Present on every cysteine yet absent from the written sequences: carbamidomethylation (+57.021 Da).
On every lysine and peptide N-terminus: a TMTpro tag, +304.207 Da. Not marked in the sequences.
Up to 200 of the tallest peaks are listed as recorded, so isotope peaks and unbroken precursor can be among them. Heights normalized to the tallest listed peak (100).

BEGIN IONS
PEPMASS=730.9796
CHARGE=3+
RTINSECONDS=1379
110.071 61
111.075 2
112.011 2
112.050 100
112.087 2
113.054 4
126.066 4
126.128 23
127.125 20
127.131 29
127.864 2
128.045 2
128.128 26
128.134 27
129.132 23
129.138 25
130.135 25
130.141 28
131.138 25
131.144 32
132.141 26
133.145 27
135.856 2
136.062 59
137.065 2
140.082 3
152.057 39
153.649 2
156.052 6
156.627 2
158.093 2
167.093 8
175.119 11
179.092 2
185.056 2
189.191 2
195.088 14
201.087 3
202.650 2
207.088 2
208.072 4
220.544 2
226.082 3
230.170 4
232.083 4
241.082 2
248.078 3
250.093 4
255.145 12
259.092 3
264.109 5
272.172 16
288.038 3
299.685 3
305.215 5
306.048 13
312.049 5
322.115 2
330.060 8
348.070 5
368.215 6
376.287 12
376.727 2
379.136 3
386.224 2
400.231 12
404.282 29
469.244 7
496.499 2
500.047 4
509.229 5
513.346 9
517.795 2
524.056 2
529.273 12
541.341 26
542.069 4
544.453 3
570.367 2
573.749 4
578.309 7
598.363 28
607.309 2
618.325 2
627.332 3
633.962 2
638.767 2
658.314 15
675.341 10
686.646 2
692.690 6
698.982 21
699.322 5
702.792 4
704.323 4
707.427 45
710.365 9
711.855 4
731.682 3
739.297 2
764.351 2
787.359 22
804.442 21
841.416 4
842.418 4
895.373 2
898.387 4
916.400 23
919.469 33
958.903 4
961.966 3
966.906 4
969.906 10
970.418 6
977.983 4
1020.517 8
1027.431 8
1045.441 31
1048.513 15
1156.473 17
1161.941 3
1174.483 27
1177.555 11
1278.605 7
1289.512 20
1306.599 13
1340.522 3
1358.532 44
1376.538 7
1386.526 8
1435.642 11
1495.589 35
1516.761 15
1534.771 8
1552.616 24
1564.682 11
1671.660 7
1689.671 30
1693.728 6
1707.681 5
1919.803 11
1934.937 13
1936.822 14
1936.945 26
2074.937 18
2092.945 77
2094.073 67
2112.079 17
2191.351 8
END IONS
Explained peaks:
y1+	175.12
y2+	272.17
y3+	400.23
y4+	529.27
y5+	658.31
y6+	787.36
y7+	916.40
y8+	1045.44
y9+	1174.48
y10+	1289.51
b1+	404.28
b2+	541.34
b3+	598.36
b3++	299.69
b4++	368.22
b6++	509.23
b7++	573.75
b9++	702.79
y1-NH3+	158.09
y2-NH3+	255.15
y7-H2O+	898.39
y8-H2O+	1027.43
y9-H2O+	1156.47
y11-H3PO4+	1358.53
y12-H3PO4+	1495.59
y13-H3PO4+	1552.62
y14-H3PO4+	1689.67
b5-H3PO4+	804.44
b6-H3PO4+	919.47
b7-H3PO4+	1048.51
b8-H3PO4+	1177.56
b9-H3PO4+	1306.60
b10-H3PO4+	1435.64
b11-H3PO4+	1564.68
b12-H3PO4+	1693.73
a1+	376.29
a2+	513.35
a3+	570.37
int. HG-CO	167.09
int. HG	195.09
int. EE-H2O	241.08
int. EE	259.09
imm H	110.07
imm R-NH3	112.09
cleaved tag	305.22
reporter ion	126.13
reporter ion	127.13
reporter ion	127.13
reporter ion	128.13
reporter ion	128.13
reporter ion	129.13
reporter ion	129.14
reporter ion	130.14
reporter ion	130.14
reporter ion	131.14
reporter ion	131.14
reporter ion	132.14
reporter ion	133.15
imm H iso1	111.08
Call: VHGHS[+79.9663]DEEEEEEQPR (0.99)
Modified residues: phosphorylation on S5; Molecular formula: C80[13C]7H133N24[15N]2O38P; Error: -0.8 ppm; Share of listed intensity explained: 56%; Cleavages seen: 14 of 14; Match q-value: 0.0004

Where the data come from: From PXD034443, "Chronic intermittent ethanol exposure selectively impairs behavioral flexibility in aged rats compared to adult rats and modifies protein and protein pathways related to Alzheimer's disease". Organism of origin: Rattus norvegicus. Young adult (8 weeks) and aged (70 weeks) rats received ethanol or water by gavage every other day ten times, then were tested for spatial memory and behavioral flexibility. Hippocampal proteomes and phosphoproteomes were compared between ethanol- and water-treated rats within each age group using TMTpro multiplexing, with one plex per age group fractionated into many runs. Recorded for this sample: material: hippocampus; time: young adult (8 weeks old at start); extract: phosphopeptide enrichment; tmt mix: ethanol gavage and water gavage rats; fraction: 10. Proteins were digested with trypsin. These spectra were measured on Q Exactive HF.